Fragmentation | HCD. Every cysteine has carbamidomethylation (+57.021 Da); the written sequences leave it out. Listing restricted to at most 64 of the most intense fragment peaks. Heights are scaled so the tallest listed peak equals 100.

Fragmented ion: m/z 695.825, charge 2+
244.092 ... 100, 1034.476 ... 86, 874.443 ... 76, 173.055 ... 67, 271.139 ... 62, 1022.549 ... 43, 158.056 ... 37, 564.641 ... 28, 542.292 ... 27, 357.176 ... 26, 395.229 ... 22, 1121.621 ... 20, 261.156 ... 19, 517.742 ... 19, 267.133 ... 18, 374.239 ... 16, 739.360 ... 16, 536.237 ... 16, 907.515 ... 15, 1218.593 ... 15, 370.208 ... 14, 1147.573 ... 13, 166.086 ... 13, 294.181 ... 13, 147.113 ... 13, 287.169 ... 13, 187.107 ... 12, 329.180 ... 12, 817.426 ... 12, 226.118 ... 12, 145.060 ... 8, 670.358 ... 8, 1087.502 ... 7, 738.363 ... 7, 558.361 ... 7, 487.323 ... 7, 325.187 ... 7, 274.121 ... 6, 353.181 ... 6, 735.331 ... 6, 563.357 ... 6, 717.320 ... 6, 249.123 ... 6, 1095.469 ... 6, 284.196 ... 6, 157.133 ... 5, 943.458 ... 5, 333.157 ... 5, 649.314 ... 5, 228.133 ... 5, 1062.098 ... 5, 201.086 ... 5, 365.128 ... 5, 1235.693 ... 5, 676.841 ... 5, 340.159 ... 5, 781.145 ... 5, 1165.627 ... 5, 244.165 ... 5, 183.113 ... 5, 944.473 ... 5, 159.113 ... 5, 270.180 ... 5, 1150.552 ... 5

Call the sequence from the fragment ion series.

With m/z 695.825 and charge 2+, the precursor has a neutral mass of 1389.635 Da.

y ions, from the C-terminus, starting at water plus a proton (19.018):
y1 147.113: +128.095 = K
y2 294.181: +147.068 = F
y3 395.229: +101.048 = T
y4 542.292: +147.063 = F
y5 670.358: +128.066 = Q
y6 817.426: +147.068 = F
y7 874.443: +57.017 = G
y8 1034.476: +160.033 = C(+57.02)
y9 1147.573: +113.097 = L/I
y10 1218.593: +71.020 = A
What remains between the final y ion and the whole peptide (MH+)? 172.05 = a gap, perhaps D + G

b ladder from the N-terminus, baseline proton = 1.007:
b(n) 173.055: +172.048 = a gap, perhaps D + G
b(n) 244.092: +71.037 = A
b(n) 357.176: +113.084 = L/I

Together the steps give [172.048]ALCGFQFTFK, with each open stretch written as its mass. Each L may be isoleucine.

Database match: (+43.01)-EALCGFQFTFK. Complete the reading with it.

Gap 172.048 -> (+43.01)-E (172.048)
Calculated mass 1389.639 Da; observed 1389.635 Da.

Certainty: almost certain
Matched peaks:
147.113 → y1
294.181 → y2
395.229 → y3
542.292 → y4
670.358 → y5
817.426 → y6
874.443 → y7
1034.476 → y8
517.742 → y8^2+
1147.573 → y9
1218.593 → y10
173.055 → b1
244.092 → b2
357.176 → b3
145.060 → a1
329.180 → a3
249.123 → internal-FT
274.121 → internal-LC
333.157 → internal-GFQ
365.128 → internal-CGF